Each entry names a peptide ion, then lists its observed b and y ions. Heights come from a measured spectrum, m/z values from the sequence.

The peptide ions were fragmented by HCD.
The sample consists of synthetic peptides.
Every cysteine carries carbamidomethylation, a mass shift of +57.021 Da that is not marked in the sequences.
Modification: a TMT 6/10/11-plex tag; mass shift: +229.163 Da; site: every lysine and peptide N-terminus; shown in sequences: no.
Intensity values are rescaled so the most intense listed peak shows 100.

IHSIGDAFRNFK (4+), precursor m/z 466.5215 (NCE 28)
[240.6602,18.01] b2++
[284.1762,23.00] b3++
[340.7183,3.00] b4++
[343.2543,8.00] b1
[369.2290,2.00] b5++
[376.2757,2.00] y1
[426.7425,4.00] b6++
[432.9136,1.00] y9+++
[470.7820,3.00] y5++
[480.3132,15.00] b2
[506.3005,18.99] y6++
[563.8140,9.00] y7++
[567.3452,12.00] b3
[592.3247,100.00] y8++
[637.3871,2.00] y3
[648.8668,16.00] y9++
[692.3828,11.00] y10++

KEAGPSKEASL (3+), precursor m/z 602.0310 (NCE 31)
[219.1339,8.70] y2
[294.2177,21.74] b1++
[358.7390,100.00] b2++
[394.2575,66.67] b3++
[422.7683,65.22] b4++
[471.2946,11.60] b5++
[480.7818,21.74] y7++
[509.2925,13.05] y8++
[757.9609,18.84] b8++
[776.4716,14.49] y5
[787.5078,20.29] b3
[793.4795,11.60] b9++
[836.9955,11.60] b10++
[844.5293,34.78] b4
[863.5035,13.05] y6
[960.5563,40.59] y7
[1017.5778,60.86] y8
[1088.6149,46.39] y9
[1217.6575,20.29] y10

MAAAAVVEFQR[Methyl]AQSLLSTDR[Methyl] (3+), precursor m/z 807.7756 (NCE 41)
[189.1346,100.00] y1
[304.1616,3.00] y2
[361.2107,35.01] b1
[405.2092,3.00] y3
[432.2478,28.00] b2
[492.2412,11.00] y4
[503.2849,22.00] b3
[574.3220,36.01] b4
[587.8306,3.00] y10++
[605.3253,8.00] y5
[645.3591,75.00] b5
[651.8599,3.00] y11++
[718.4094,6.00] y6
[725.3940,20.00] y12++
[744.4276,56.98] b6
[789.9153,3.00] y13++
[805.4414,16.00] y7
[808.9426,7.00] b13++
[839.4496,4.00] y14++
[843.4960,22.00] b7
[852.4587,18.99] b14++
[909.0007,9.00] b15++
[924.5023,8.00] y16++
[933.5000,12.00] y8
[960.0209,6.00] y17++
[965.5427,5.00] b16++
[972.5386,21.00] b8
[995.5394,7.00] y18++
[1004.5371,26.00] y9
[1031.0580,16.00] y19++
[1117.0961,5.00] b19++
[1119.6069,5.00] b9

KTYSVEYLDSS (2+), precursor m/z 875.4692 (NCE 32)
[193.0819,5.00] y2
[308.1089,2.00] y3
[421.1929,1.00] y4
[519.3234,17.00] b5++
[583.8447,100.00] b6++
[587.4281,5.00] b1
[665.3764,54.98] b7++
[688.4758,2.00] b2
[721.9184,14.00] b8++
[779.4319,42.99] b9++
[822.9479,6.00] b10++
[851.5391,2.00] b3
[938.5712,3.00] b4
[1037.6395,3.00] b5
[1166.6821,7.00] b6
[1329.7455,3.00] b7

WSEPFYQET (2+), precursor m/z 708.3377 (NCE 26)
[120.0655,5.00] y1
[249.1081,5.00] y2
[377.1667,4.00] y3
[416.2495,3.00] b1
[503.2816,2.00] b2
[540.2300,2.00] y4
[632.3242,42.99] b3
[729.3769,7.00] b4
[784.3512,6.00] y6
[876.4453,100.00] b5
[1039.5087,62.01] b6
[1167.5673,36.01] b7

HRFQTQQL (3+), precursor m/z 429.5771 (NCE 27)
[132.1019,13.00] y1
[260.1605,1.00] y2
[262.1688,2.00] b2++
[335.7030,2.00] b3++
[388.2191,4.00] y3
[399.7322,18.99] b4++
[450.2561,24.00] b5++
[514.2854,100.00] b6++
[578.3146,60.01] b7++
[1027.5635,1.00] b6